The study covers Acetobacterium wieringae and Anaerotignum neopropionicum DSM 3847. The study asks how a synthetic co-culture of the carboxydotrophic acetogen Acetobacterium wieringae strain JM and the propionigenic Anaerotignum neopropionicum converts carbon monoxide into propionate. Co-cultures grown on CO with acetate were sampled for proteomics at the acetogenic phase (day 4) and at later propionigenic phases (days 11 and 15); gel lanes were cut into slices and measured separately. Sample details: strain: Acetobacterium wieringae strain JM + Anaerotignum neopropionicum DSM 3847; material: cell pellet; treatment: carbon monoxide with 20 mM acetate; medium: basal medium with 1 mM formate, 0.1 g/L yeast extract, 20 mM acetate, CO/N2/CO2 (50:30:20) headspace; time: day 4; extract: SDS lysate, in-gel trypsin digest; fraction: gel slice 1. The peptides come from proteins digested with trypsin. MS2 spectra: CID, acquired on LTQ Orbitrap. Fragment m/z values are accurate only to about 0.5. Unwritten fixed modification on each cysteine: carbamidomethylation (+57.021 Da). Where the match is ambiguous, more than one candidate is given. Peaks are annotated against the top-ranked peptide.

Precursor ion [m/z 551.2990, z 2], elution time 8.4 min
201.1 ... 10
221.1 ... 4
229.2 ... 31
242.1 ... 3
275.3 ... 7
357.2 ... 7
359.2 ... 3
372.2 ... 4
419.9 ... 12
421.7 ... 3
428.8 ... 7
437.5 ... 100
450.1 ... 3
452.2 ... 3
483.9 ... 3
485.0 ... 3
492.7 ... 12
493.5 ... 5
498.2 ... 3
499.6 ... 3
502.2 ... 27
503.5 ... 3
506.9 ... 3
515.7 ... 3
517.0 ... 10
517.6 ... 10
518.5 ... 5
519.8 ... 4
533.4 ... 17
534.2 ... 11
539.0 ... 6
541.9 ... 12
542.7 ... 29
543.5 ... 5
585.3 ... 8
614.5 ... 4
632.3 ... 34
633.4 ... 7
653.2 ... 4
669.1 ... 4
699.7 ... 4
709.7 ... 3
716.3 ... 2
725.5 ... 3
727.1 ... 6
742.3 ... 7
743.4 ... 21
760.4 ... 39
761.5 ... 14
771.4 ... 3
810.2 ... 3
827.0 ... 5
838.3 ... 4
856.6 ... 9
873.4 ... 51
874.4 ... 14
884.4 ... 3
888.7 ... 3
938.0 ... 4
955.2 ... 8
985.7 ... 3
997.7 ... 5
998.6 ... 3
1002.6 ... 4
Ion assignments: y2 +KK at 275.3 | y4 +NQ at 517.6 | y5 +D at 632.3 | y6 +Q at 760.4 | y7 +I at 873.4 | y7++ at 437.5 | y8 +E at 1002.6 | y8++ at 502.2 | b2 +VE at 229.2 | b5 +IQD at 585.3 | y5-H2O at 614.5 | y6-H2O at 742.3 | y6-NH3 at 743.4 | y7-NH3 at 856.6 | y8-H2O++ at 492.7 | b4-H2O at 452.2 | a2 at 201.1 | y4 isotope at 518.5 | y5 isotope at 633.4 | y6 isotope at 761.5 | y7 isotope at 874.4
Suggested sequence: VEIQDNQKK, probability 0.99
Molecular formula: C46H80N14O17
Precursor mass error: +0.8 ppm
Explained intensity: 64%
Backbone bonds with an ion: 6 of 8
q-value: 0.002
Protein match: DNA-directed RNA polymerase subunit beta' (rpoC, A0A5D0WIR9)
Protein's organism: Acetobacterium wieringae
Order not fixed by the main ion series: N6-Q7